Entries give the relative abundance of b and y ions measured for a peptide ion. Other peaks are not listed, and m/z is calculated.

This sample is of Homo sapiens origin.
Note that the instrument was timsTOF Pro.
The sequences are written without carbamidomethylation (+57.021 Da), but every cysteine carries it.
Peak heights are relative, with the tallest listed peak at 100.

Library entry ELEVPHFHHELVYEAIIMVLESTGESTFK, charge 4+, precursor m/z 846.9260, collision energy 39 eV
(372.18 71%) = b3+
(471.24 12%) = b4+
(482.26 41%) = y4+
(599.30 51%) = y11++
(611.30 57%) = y5+
(668.33 56%) = y6+
(734.37 35%) = b12++
(769.37 100%) = y7+
(815.90 40%) = b13++
(852.43 35%) = b7+
(856.40 40%) = y8+
(880.43 63%) = b14++
(915.94 77%) = b15++
(972.49 52%) = b16++
(985.45 77%) = y9+
(1029.03 59%) = b17++
(1094.55 72%) = b18++
(1098.53 29%) = y10+
(1144.08 34%) = b19++
(1197.60 23%) = y11+
(1198.61 27%) = y21++
(1328.64 12%) = y12+

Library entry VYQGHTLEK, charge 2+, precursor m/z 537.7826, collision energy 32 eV
(490.29 100%) = y4+
(585.28 63%) = b5+
(627.35 97%) = y5+
(684.37 85%) = y6+
(812.43 69%) = y7+
(928.45 68%) = b8+
(975.49 77%) = y8+

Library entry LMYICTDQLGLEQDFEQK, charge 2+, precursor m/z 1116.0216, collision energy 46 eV
(404.21 71%) = y3+
(408.20 74%) = b3+
(521.28 53%) = b4+
(551.28 100%) = y4+
(666.31 62%) = y5+
(782.36 6%) = b6+
(794.37 60%) = y6+
(897.38 37%) = b7+
(923.41 41%) = y7+
(1025.44 55%) = b8+
(1036.49 54%) = y8+
(1093.52 20%) = y9+
(1138.53 41%) = b9+
(1308.63 45%) = b11+
(1449.69 31%) = y12+
(1550.73 46%) = y13+